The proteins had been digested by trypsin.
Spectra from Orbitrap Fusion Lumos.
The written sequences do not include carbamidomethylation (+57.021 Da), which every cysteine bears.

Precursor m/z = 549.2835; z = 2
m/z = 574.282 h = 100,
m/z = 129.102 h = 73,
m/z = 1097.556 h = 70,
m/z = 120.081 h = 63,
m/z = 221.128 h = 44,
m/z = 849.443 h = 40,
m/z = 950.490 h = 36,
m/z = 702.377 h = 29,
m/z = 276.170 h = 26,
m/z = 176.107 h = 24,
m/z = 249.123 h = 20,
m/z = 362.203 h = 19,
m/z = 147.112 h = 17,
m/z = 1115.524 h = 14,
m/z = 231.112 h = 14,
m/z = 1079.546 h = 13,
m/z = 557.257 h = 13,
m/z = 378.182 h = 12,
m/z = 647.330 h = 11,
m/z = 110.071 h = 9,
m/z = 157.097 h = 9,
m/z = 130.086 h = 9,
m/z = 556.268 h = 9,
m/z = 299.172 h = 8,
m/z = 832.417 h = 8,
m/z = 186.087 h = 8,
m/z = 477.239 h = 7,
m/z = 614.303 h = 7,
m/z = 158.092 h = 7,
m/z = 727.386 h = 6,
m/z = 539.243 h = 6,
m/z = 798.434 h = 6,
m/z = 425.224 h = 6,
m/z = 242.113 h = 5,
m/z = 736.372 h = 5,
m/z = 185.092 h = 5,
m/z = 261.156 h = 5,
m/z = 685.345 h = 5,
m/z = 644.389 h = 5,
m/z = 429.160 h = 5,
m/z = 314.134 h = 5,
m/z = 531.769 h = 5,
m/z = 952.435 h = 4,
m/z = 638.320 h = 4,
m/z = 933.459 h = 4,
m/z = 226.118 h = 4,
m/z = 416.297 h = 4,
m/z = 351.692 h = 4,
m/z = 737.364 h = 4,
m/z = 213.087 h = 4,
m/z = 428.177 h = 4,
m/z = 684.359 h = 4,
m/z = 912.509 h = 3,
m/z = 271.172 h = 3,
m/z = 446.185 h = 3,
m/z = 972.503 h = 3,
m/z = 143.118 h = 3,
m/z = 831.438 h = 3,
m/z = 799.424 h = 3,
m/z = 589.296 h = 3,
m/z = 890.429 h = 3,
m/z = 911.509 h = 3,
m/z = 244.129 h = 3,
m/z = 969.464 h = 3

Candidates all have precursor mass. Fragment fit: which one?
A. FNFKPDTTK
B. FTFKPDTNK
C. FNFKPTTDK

FTFKPDTNK, candidate B.

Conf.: 0.99
Ions assigned: {"y1": 147.112, "y2": 261.156, "y3": 362.203, "y5": 574.282, "y6": 702.377, "y6++": 351.692, "y7": 849.443, "y7++": 425.224, "y8": 950.490, "b2": 249.123, "b6": 736.372, "y1-H2O": 129.102, "y1-NH3": 130.086, "y2-NH3": 244.129, "y5-H2O": 556.268, "y5-NH3": 557.257, "y6-H2O": 684.359, "y6-NH3": 685.345, "y7-H2O": 831.438, "y7-NH3": 832.417, "b2-H2O": 231.112, "b3-H2O": 378.182, "a2": 221.128, "parent": 1097.556, "int. PD-CO": 185.092, "int. PD": 213.087, "int. FK": 276.170, "int. PDT": 314.134, "int. PDTN": 428.177, "imm F": 120.081}